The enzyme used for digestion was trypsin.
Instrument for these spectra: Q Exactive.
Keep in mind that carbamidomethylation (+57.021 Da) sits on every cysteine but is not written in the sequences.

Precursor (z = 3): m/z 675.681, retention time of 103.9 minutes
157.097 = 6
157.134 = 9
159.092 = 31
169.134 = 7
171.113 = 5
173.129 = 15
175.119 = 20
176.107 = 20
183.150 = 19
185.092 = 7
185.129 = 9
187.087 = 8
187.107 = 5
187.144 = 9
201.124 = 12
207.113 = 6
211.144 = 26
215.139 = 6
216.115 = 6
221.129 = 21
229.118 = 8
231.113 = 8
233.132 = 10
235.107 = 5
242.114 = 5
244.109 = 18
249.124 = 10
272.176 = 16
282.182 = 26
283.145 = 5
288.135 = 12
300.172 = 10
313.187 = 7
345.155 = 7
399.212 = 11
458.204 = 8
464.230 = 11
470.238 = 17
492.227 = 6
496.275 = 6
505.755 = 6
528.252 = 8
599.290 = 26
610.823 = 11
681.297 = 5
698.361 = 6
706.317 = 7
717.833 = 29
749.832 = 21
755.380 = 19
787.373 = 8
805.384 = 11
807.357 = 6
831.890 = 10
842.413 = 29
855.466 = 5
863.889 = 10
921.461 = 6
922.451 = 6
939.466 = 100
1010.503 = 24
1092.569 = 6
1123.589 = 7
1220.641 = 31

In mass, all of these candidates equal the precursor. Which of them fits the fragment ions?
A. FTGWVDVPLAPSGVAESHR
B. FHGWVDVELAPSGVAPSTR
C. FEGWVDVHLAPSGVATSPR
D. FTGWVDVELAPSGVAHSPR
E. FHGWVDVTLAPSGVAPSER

A - FTGWVDVPLAPSGVAESHR. How many b and y ions does each candidate match? 18 for A, 2 for B, 3 for C, 9 for D and 2 for E.

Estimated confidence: 99%
Annotated peaks:
- y1, 175.119
- y3, 399.212
- y4, 528.252
- y5, 599.290
- y6, 698.361
- y7, 755.380
- y8, 842.413
- y9, 939.466
- y9²⁺, 470.238
- y10, 1010.503
- y10²⁺, 505.755
- y11, 1123.589
- y12, 1220.641
- y12²⁺, 610.823
- b2, 249.124
- b4, 492.227
- b6, 706.317
- b7, 805.384
- y9-H2O, 921.461
- b2-H2O, 231.113
- b3-H2O, 288.135
- b7-H2O, 787.373
- a2, 221.129
- a4, 464.230
- int GV, 157.097
- int LA-CO, 157.134
- int VA, 171.113
- int PL-CO, 183.150
- int PS, 185.092
- int LA, 185.129
- int PL, 211.144
- int GW-CO, 216.115
- int PSG, 242.114
- int GW, 244.109
- int PLA, 282.182
- int TGW, 345.155
- int GWVD, 458.204
- immonium W, 159.092